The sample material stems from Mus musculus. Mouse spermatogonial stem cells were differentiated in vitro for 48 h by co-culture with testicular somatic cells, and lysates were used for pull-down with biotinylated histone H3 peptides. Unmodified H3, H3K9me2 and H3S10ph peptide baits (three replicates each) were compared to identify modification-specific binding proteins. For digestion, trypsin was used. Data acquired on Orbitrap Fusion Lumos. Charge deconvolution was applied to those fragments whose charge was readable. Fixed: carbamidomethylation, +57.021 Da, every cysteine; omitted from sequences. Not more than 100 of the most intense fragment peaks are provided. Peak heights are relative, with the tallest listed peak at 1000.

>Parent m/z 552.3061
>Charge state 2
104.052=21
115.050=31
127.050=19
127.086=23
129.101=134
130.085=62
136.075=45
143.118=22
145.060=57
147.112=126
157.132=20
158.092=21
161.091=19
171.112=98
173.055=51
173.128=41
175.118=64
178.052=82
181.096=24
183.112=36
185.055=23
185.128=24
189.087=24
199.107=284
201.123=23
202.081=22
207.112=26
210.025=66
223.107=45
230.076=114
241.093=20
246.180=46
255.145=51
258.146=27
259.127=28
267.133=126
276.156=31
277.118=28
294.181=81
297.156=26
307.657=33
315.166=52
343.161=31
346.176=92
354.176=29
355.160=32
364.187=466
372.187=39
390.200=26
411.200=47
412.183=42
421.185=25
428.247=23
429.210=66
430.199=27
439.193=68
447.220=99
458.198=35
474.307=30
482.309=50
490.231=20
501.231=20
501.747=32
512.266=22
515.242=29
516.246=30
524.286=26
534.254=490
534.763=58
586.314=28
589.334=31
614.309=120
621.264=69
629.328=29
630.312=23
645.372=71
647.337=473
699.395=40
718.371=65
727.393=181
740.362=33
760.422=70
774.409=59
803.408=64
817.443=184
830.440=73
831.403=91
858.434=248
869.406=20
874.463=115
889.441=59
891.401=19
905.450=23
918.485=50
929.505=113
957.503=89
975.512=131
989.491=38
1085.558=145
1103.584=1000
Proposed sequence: KGTVEDVISR (90%)
Modified residues: none
Formula: C46H82N14O17
Calculated mass: 1102.5982 Da
Error: -0.5 ppm
Intensity explained: 10%
Bonds covered: 7 of 9
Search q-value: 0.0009
Protein match: NF-kappa-B-repressing factor (Nkrf, Q8BY02)
Ion assignments: 817.443 is y7 | 975.512 is y9 | 929.505 is b9 | 957.503 is y9-18 | 718.371 is y6 | 175.118 is y1 | 918.485 is y8 | 589.334 is y5 | 474.307 is y4 | 258.146 is b5(2+) | 630.312 is b6 | 158.092 is y1-17